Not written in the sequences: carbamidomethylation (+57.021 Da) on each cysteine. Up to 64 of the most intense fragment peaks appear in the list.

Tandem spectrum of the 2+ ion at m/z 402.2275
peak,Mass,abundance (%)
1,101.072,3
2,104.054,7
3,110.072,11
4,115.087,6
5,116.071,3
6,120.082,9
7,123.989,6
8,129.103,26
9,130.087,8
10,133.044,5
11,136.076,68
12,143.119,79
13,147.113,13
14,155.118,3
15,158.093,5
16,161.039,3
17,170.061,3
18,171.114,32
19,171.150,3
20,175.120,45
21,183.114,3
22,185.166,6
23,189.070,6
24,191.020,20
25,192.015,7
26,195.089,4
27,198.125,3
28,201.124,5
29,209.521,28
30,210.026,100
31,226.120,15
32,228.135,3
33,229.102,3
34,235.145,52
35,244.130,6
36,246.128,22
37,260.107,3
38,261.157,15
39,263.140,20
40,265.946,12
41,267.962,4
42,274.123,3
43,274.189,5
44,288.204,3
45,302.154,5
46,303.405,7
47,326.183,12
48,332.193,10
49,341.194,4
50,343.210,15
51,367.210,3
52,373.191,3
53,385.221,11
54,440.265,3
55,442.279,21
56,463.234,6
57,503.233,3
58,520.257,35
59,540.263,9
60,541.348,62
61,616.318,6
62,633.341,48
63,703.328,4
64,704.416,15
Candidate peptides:
1. AVLGMANK	0.99
Theoretical neutral mass: 802.4371 Da | Protein match: Glycerate kinase (Glyctk, Q9VQC4) | Measured neutral mass: 802.440 Da
Assignments:
104.054 immonium M
129.103 y_1-H2O
130.087 y_1-NH3
143.119 a_2
147.113 y_1
171.114 b_2
244.130 y_2-NH3
260.107 int. GMA
261.157 y_2
302.154 int. LGM
332.193 y_3
373.191 int. LGMA
463.234 y_4
503.233 y_5-NH3
520.257 y_5
616.318 y_6-NH3
633.341 y_6
Probable second peptide in the scan: VYVVPAR, charge 2, m/z 402.24; its peaks: y_1 175.120, b_2 263.140, y_3 343.210, y_4 442.279, y_5 541.348, y_6 704.416

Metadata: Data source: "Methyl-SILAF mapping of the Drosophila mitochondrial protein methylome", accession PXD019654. Biological source: Drosophila melanogaster. Proteins were subjected to digestion with trypsin. Fragmentation: HCD.